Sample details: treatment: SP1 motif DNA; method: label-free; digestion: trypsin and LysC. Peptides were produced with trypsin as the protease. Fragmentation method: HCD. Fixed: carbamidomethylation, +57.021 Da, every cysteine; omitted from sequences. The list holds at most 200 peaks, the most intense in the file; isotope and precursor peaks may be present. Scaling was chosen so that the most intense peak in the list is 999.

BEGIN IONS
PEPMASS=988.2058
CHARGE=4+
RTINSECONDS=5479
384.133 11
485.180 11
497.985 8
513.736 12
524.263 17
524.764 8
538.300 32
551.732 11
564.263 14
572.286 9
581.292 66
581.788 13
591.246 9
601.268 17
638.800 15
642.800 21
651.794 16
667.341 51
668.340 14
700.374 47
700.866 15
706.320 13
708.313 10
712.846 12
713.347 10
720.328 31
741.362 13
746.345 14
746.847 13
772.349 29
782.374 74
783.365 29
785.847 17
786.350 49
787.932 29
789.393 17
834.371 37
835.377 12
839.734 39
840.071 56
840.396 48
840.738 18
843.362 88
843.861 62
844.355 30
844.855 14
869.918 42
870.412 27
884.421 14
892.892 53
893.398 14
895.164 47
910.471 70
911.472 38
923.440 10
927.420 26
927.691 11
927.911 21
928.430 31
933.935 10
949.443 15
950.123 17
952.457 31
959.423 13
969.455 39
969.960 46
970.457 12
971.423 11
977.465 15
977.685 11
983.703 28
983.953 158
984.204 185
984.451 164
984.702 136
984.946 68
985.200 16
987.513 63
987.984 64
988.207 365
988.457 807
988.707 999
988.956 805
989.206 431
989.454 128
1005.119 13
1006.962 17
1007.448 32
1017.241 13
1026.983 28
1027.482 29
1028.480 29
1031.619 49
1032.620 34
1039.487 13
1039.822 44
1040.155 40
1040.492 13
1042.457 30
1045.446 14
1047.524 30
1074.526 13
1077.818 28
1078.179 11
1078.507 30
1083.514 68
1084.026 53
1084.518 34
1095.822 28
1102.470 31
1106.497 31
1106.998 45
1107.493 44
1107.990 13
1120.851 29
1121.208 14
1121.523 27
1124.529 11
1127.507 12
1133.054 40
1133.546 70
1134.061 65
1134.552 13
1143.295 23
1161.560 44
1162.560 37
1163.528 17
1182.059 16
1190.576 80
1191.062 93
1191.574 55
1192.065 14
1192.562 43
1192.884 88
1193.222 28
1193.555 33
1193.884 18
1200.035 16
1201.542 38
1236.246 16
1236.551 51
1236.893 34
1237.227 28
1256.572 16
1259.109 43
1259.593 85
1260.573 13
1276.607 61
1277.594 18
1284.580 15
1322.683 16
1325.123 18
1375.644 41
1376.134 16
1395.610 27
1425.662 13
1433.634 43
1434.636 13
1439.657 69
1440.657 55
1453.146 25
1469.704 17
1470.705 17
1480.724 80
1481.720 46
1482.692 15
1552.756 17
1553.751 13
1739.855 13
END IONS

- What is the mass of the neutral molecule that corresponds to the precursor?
  Evaluating 4 × (m/z − 1.00728) gives 3948.794 Da.

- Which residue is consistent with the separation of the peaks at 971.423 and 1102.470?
  The two peaks differ by 131.047; this matches methionine (M), residue mass 131.040.

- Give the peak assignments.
  y4 538.300, y5 +E 667.341, y6 +D 782.374, y7 +K 910.471, y8 +H 1047.524, y8++ 524.263, y9 +N 1161.560, y9++ 581.292, y10 +D 1276.607, y10++ 638.800, y11 +Y 1439.657, y11++ 720.328, y12 +L 1552.756, y13++ +W 869.918, y14++ +Q 933.935, y15++ +A 969.455, y16++ +D 1026.983, y17++ +L 1083.514, y18++ +V 1133.054, y19++ +D 1190.576, y20++ +H 1259.109, y20+++ 839.734, y23+++ +VTM 950.123, y25+++ +HM 1039.487, y26+++ +D 1077.818, y28+++ +EK 1163.528, y29+++ +S 1192.562, y30+++ +M 1236.246, b6 591.246, b8 +KD 834.371, b9 +H 971.423, b10 +M 1102.470, b10++ 551.732, b11 +V 1201.542, b11++ 601.268, b12++ +T 651.794, b13 +M 1433.634, b14++ +H 785.847, b15++ +D 843.362, b16++ +V 892.892, b17++ +L 949.443, b18++ +D 1006.962, b19++ +A 1042.457, b20++ +Q 1106.497, y9-H2O++ 572.286, y10-NH3 1259.593, y17-H2O++ 1074.526, y18-NH3++ 1124.529, y19-NH3++ 1182.059, b12-H2O 1284.580, b12-H2O++ 642.800, b13-H2O++ 708.313, precursor-H2O++++ 983.703, precursor-NH3++++ 983.953, precursor++++ 988.207, internal-DHM 384.133, internal-TMHD 485.180, y8++ isotope 524.764, y9++ isotope 581.788, y5 isotope 668.340, b8 isotope 835.377, y20+++ isotope 840.071, b15++ isotope 843.861, b16++ isotope 893.398, y7 isotope 911.472, y15++ isotope 969.960, y15++ 2nd isotope 970.457, precursor-NH3++++ isotope 984.204, precursor-NH3++++ 2nd isotope 984.451, precursor-NH3++++ 3rd isotope 984.702, precursor++++ isotope 988.457, precursor++++ 2nd isotope 988.707, precursor++++ 3rd isotope 988.956, y16++ isotope 1027.482, y25+++ isotope 1039.822, y25+++ 2nd isotope 1040.155, y25+++ 3rd isotope 1040.492, b20++ isotope 1106.998, b20++ 2nd isotope 1107.493, b20++ 3rd isotope 1107.990, y18++ isotope 1133.546, y9 isotope 1162.560, b13 isotope 1434.636, y11 isotope 1440.657, y12 isotope 1553.751

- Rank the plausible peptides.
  {"SGVMSEKDHMVTMHDVLDAQWLYDNHKDESYLR": "confident, 99%"}

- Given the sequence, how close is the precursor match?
  Calculated m/z 988.2040 implies an error of +1.8 ppm.